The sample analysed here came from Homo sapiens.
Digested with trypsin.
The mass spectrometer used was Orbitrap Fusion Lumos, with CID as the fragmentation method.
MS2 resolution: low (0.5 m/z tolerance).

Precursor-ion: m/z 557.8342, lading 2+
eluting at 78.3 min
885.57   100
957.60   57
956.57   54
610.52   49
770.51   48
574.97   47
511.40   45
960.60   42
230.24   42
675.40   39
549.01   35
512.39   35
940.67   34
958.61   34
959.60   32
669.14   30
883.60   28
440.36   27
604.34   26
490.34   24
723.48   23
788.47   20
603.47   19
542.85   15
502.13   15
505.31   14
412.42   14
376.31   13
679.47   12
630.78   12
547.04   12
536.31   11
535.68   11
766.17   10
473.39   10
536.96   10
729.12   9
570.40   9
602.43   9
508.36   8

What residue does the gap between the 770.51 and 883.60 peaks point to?
The separation is 113.09, consistent with leucine or isoleucine (L/I) at residue mass 113.08.

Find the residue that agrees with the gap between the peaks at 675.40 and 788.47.
A difference of 113.07 is observed; it matches leucine or isoleucine (L/I), residue mass 113.08.

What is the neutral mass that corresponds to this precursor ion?
1113.654 Da [(m/z − 1.00728) × 2].

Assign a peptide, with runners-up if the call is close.
#1 [TMT6plex]-PLAVC[Carbamidomethyl]LGR, 98%

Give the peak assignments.
  610.52 b4
  770.51 b5
  511.40 b3
  675.40 y6
  549.01 prec-H2O++
  940.67 b7
  883.60 b6
  440.36 b2
  604.34 y5
  788.47 y7
  505.31 y4
  412.42 a2